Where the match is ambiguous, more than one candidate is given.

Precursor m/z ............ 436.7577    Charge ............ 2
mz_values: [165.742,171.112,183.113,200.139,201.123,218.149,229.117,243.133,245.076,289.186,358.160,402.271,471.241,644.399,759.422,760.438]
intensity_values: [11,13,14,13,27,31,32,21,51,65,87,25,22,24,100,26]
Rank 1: IDELLAAK
Estimated confidence: firm, 98%
PTMs: none
Molecular formula: C39H69N9O13
Cleavages seen: 6 of 7
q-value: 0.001
Explained peaks:
m/z 200.139: y2-H2O
m/z 201.123: a2
m/z 218.149: y2
m/z 229.117: b2
m/z 243.133: int EL
m/z 245.076: int DE
m/z 289.186: y3
m/z 358.160: b3
m/z 402.271: y4
m/z 471.241: b4
m/z 644.399: y6
m/z 759.422: y7

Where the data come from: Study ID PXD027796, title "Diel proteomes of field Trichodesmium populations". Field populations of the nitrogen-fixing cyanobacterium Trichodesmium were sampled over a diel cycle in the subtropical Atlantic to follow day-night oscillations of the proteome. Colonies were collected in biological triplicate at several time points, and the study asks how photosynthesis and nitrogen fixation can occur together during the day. Sample conditions: organism: Trichodesmium; material: colonies of mixed morphology; setting: open ocean surface, subtropical Atlantic; extract: SDS protein extract, tryptic digest. The protein sample was treated with trypsin for digestion. Acquisition instrument: Q Exactive HF.